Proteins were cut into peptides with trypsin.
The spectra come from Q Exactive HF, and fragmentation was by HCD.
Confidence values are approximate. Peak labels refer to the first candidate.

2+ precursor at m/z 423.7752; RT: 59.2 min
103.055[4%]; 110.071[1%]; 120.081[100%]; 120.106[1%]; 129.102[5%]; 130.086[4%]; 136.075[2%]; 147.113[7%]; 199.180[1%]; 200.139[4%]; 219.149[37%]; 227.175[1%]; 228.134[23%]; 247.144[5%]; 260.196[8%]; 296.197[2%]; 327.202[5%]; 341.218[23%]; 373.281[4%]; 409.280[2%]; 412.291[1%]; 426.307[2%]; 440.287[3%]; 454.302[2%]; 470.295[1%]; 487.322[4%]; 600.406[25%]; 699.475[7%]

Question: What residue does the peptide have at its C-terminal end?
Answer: Lysine, K.

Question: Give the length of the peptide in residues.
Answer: 7 residues long.

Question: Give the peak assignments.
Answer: 147.113: y1 +K, 260.196: y2 +I, 373.281: y3 +L, 487.322: y4 +N, 600.406: y5 +L, 699.475: y6 +V, 247.144: b2 +FV, 129.102: y1-H2O, 130.086: y1-NH3, 470.295: y4-NH3, 219.149: a2, 199.180: LI-CO internal, 200.139: LN-CO internal, 227.175: LI internal, 228.134: LN internal, 327.202: VLN internal, 341.218: LNL internal, 440.287: VLNL internal, 454.302: LNLI internal, 120.081: imm(F)

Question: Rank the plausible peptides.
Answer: FVLNLIK [99%]